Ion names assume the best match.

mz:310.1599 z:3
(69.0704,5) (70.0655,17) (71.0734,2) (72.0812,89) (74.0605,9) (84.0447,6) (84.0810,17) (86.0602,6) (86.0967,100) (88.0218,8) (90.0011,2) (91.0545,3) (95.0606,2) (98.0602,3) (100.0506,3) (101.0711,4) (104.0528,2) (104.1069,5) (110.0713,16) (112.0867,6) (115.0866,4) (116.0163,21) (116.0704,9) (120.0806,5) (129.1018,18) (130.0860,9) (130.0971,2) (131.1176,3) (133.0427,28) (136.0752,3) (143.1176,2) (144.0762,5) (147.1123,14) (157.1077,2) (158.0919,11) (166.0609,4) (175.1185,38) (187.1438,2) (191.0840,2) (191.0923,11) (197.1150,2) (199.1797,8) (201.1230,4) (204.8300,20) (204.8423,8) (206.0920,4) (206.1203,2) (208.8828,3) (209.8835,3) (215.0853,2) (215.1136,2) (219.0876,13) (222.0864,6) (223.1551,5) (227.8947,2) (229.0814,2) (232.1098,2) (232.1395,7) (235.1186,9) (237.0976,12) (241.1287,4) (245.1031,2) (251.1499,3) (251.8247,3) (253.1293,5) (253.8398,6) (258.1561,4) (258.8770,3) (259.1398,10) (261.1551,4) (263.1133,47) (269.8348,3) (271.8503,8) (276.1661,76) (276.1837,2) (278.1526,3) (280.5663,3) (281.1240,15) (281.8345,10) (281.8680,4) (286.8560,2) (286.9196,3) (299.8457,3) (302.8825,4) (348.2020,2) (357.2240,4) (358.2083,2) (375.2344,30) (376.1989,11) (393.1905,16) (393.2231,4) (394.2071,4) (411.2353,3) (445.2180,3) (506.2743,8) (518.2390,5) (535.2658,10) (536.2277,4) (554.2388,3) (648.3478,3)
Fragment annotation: 175.1185 = y1; 276.1661 = y2; 375.2344 = y3; 535.2658 = y4; 648.3478 = y5; 281.1240 = b2; 394.2071 = b3; 554.2388 = b4; 157.1077 = y1-H2O; 158.0919 = y1-NH3; 258.1561 = y2-H2O; 259.1398 = y2-NH3; 357.2240 = y3-H2O; 358.2083 = y3-NH3; 518.2390 = y4-NH3; 263.1133 = b2-H2O; 376.1989 = b3-H2O; 536.2277 = b4-H2O; 116.0704 = a1; 253.1293 = a2; 201.1230 = internal VT; 223.1551 = internal HI-CO; 251.1499 = internal HI; 72.0812 = imm V; 74.0605 = imm T; 86.0967 = imm L/I; 110.0713 = imm H; 112.0867 = imm R-NH3; 133.0427 = imm C(cam)
Plausible peptides:
- [+42.0106]-THIC[+57.0215]VTR (strong)
Modified residues: acetylation on the N-terminus and carbamidomethylation on C4 | Monoisotopic mass: 927.4596 Da | Error: -1.9 ppm | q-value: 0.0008 | Organism: Mus musculus | Residues the ladder does not order: T1-H2

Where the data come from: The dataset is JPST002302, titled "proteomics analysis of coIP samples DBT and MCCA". The biological source of the sample is Mus musculus. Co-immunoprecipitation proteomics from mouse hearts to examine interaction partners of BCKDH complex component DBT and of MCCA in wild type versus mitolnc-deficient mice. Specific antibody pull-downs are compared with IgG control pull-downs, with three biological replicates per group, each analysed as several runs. Recorded for this sample: genotype: wild type; treatment: IgG control pull-down. The digestion used trypsin. Instrument used: Q Exactive. Fragmentation used: HCD.